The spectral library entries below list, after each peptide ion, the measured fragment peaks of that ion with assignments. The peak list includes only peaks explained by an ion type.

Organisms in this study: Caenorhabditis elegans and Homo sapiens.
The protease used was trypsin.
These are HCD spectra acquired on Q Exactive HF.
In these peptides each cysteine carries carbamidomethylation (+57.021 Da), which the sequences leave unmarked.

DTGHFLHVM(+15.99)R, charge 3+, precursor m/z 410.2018
110.072 -> 999 = imm H
86.097 -> 514 = imm L/I
120.081 -> 468 = imm F
189.087 -> 439 = a2
175.119 -> 336 = y1
754.440 -> 283 = y6-CH4SO
357.225 -> 280 = y3-CH4SO
88.040 -> 239 = a1
494.285 -> 217 = y4-CH4SO
607.370 -> 201 = y5-CH4SO
247.646 -> 187 = y4-CH4SO++
342.157 -> 185 = GHF internal
258.157 -> 183 = y2-CH4SO
279.645 -> 153 = y4++
421.220 -> 147 = y3
446.250 -> 125 = y7-CH4SO++
199.071 -> 122 = b2-H2O
217.081 -> 68 = b2
319.167 -> 64 = y7+++
274.103 -> 59 = b3
398.219 -> 57 = HFL internal
671.364 -> 53 = y5
322.154 -> 52 = y2
371.858 -> 50 = y9+++
112.087 -> 46 = imm R-NH3
558.289 -> 43 = y4
158.092 -> 40 = y1-NH3
455.243 -> 37 = GHFL internal
478.250 -> 36 = y7++
296.135 -> 36 = TGH internal
Certainty: 0.99

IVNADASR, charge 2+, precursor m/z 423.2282
86.097 -> 999 = imm L/I
185.165 -> 526 = a2
633.295 -> 362 = y6
72.082 -> 242 = imm V
175.119 -> 232 = y1
333.188 -> 189 = y3
213.161 -> 111 = b2
158.092 -> 94 = y1-NH3
519.251 -> 81 = y5
732.363 -> 75 = y7
87.056 -> 68 = imm N
567.274 -> 47 = b6-NH3
112.087 -> 45 = imm R-NH3
88.040 -> 44 = imm D
616.267 -> 43 = y6-NH3
301.116 -> 31 = NAD internal
448.215 -> 28 = y4
431.187 -> 25 = y4-NH3
Certainty: 0.98

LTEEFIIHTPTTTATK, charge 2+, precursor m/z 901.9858
719.397 -> 999 = y7
957.503 -> 912 = y9
129.103 -> 887 = y1-H2O
147.113 -> 866 = y1
1070.585 -> 574 = y10
820.448 -> 572 = y8
130.087 -> 548 = y1-NH3
248.161 -> 480 = y2
197.130 -> 454 = b2-H2O
620.292 -> 386 = b5
215.139 -> 337 = b2
473.227 -> 337 = b4
1052.574 -> 333 = y10-H2O
326.172 -> 331 = b3-H2O
360.140 -> 313 = TEE internal
892.985 -> 307 = precursor-H2O++
507.209 -> 297 = TEEF internal
261.159 -> 296 = FI internal
602.280 -> 287 = b5-H2O
1183.663 -> 260 = y11
187.144 -> 255 = a2
406.161 -> 242 = EEF internal
259.093 -> 231 = EE internal
939.485 -> 224 = y9-H2O
319.197 -> 223 = y3
526.786 -> 222 = y10-H2O++
231.098 -> 218 = TE internal
213.087 -> 205 = TE-H2O internal
733.373 -> 184 = b6
233.165 -> 175 = FI-CO internal
715.367 -> 161 = b6-H2O
1330.733 -> 161 = y12
455.216 -> 159 = b4-H2O
592.299 -> 152 = a5
665.877 -> 151 = y12++
390.202 -> 137 = EFI internal
1066.556 -> 130 = b9-H2O
519.248 -> 130 = EEFI internal
1084.559 -> 128 = b9
342.131 -> 125 = TEE-H2O internal
372.191 -> 125 = EFI-H2O internal
171.113 -> 124 = TP-CO internal
199.180 -> 124 = II-CO internal
344.186 -> 120 = b3
241.083 -> 115 = EE-H2O internal
230.151 -> 115 = y2-H2O
535.798 -> 115 = y10++
199.108 -> 114 = TP internal
701.380 -> 112 = y7-H2O
705.385 -> 108 = a6
227.176 -> 107 = II internal
1165.646 -> 106 = y11-H2O
239.115 -> 105 = HT internal
Certainty: 0.99

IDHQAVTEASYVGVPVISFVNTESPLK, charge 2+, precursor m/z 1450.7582
1430.789 -> 999 = y13
565.273 -> 751 = b5
664.341 -> 706 = b6
494.235 -> 506 = b4
1586.879 -> 441 = y15
965.469 -> 356 = b9
366.177 -> 327 = b3
1470.722 -> 296 = b14
357.249 -> 286 = y3
1121.584 -> 277 = y10
788.415 -> 272 = y7
894.432 -> 268 = b8
444.281 -> 260 = y4
1314.633 -> 257 = b12
1197.554 -> 240 = b11-H2O
1052.501 -> 207 = b10
1371.654 -> 206 = b13
1685.947 -> 193 = y16
266.124 -> 193 = HQ internal
876.421 -> 173 = b8-H2O
1936.049 -> 172 = y18
2237.172 -> 166 = y21
765.389 -> 164 = b7
747.379 -> 159 = b7-H2O
2007.080 -> 142 = y19
887.484 -> 141 = y8
1234.668 -> 136 = y11
674.372 -> 128 = y6
1849.018 -> 123 = y17
636.347 -> 110 = a6
1215.564 -> 110 = b11
452.188 -> 103 = DHQA internal
537.278 -> 96 = a5
643.382 -> 88 = PVISFV internal
381.151 -> 86 = DHQ internal
547.262 -> 86 = b5-H2O
1529.857 -> 82 = y14
348.165 -> 79 = b3-H2O
436.230 -> 77 = HQAV internal
1442.734 -> 75 = a14
476.225 -> 74 = b4-H2O
1413.770 -> 73 = y13-NH3
573.326 -> 69 = y5
2136.122 -> 67 = y20
646.330 -> 67 = b6-H2O
337.161 -> 65 = HQA internal
1412.781 -> 64 = y13-H2O
2407.275 -> 64 = y23
310.212 -> 63 = PVI internal
2336.242 -> 61 = y22
647.319 -> 56 = b6-NH3
544.314 -> 55 = PVISF internal
466.240 -> 54 = a4
253.093 -> 53 = DH internal
947.457 -> 52 = b9-H2O
1187.568 -> 51 = a11
1452.705 -> 46 = b14-H2O
260.196 -> 38 = y2
1296.623 -> 38 = b12-H2O
771.381 -> 38 = y7-NH3
211.144 -> 38 = PL internal
548.251 -> 37 = b5-NH3
866.431 -> 36 = a8
299.171 -> 35 = QAV internal
397.244 -> 34 = PVIS internal
1353.639 -> 30 = b13-H2O
1286.638 -> 27 = a12
339.238 -> 26 = y3-H2O
Certainty: 0.98

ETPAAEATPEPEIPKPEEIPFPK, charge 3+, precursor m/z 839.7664
244.166 -> 999 = y2
1181.659 -> 897 = y10
760.921 -> 713 = y13++
227.103 -> 643 = PE internal
873.971 -> 608 = y15++
488.287 -> 558 = y4
240.134 -> 495 = PAA internal
226.155 -> 485 = y2-H2O
369.177 -> 485 = PAAE internal
956.510 -> 412 = y8
1520.841 -> 371 = y13
381.177 -> 317 = b4-H2O
340.187 -> 308 = PEI internal
694.378 -> 295 = PKPEEI internal
310.140 -> 280 = b3-H2O
924.495 -> 249 = y16++
453.197 -> 233 = PEPE internal
272.124 -> 226 = AAE internal
541.262 -> 218 = PAAEAT internal
440.214 -> 217 = PAAEA internal
566.282 -> 213 = PEPEI internal
452.213 -> 200 = b5-H2O
199.108 -> 199 = TP internal
1746.940 -> 198 = y15
341.184 -> 177 = TPAA internal
201.087 -> 159 = AE internal
960.014 -> 155 = y17++
938.505 -> 152 = y8-H2O
601.370 -> 143 = y5
1024.529 -> 136 = y18++
1060.055 -> 134 = y19++
203.103 -> 131 = a2
213.087 -> 129 = b2-H2O
328.150 -> 113 = b3
470.223 -> 104 = b5
647.876 -> 104 = y11++
373.174 -> 102 = AEAT internal
1294.754 -> 102 = y11
231.097 -> 100 = b2
591.329 -> 98 = y10++
581.262 -> 95 = b6-H2O
478.756 -> 93 = y8++
391.235 -> 90 = y3
469.231 -> 84 = EPEI internal
399.186 -> 84 = b4
173.092 -> 79 = AT internal
652.291 -> 73 = b7-H2O
284.123 -> 72 = EAT-H2O internal
939.487 -> 71 = y8-NH3
763.067 -> 70 = y21+++
1095.557 -> 70 = y20++
1015.519 -> 58 = b19++
302.134 -> 57 = EAT internal
356.144 -> 55 = EPE internal
670.300 -> 52 = b7
Certainty: 0.99

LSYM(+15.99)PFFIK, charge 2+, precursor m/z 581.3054
86.097 -> 999 = imm L/I
136.076 -> 682 = imm Y
651.388 -> 489 = y5
147.113 -> 300 = y1
392.199 -> 272 = PFF internal
130.087 -> 265 = y1-NH3
173.129 -> 242 = a2
245.128 -> 200 = PF internal
120.081 -> 181 = imm F
201.124 -> 161 = b2
129.103 -> 155 = y1-H2O
407.266 -> 151 = y3
223.108 -> 135 = SY-CO internal
346.176 -> 96 = b3-H2O
311.106 -> 95 = YM(+15.99) internal
260.198 -> 88 = y2
243.171 -> 84 = y2-NH3
984.517 -> 84 = y8-CH4SO
734.423 -> 82 = y6-CH4SO
798.418 -> 81 = y6
84.082 -> 80 = imm K-NH3
505.281 -> 76 = PFFI internal
897.483 -> 72 = y7-CH4SO
217.134 -> 65 = PF-CO internal
1048.512 -> 55 = y8
233.164 -> 52 = FI-CO internal
251.103 -> 42 = SY internal
554.332 -> 41 = y4
261.158 -> 35 = FI internal
398.136 -> 33 = SYM(+15.99) internal
961.479 -> 32 = y7
183.113 -> 32 = b2-H2O
364.190 -> 30 = b3
511.223 -> 29 = b4
233.093 -> 28 = SY-H2O internal
104.053 -> 27 = imm M
326.195 -> 27 = y5++
399.710 -> 26 = y6++
380.129 -> 19 = SYM(+15.99)-H2O internal
295.145 -> 18 = FF internal
Certainty: 0.99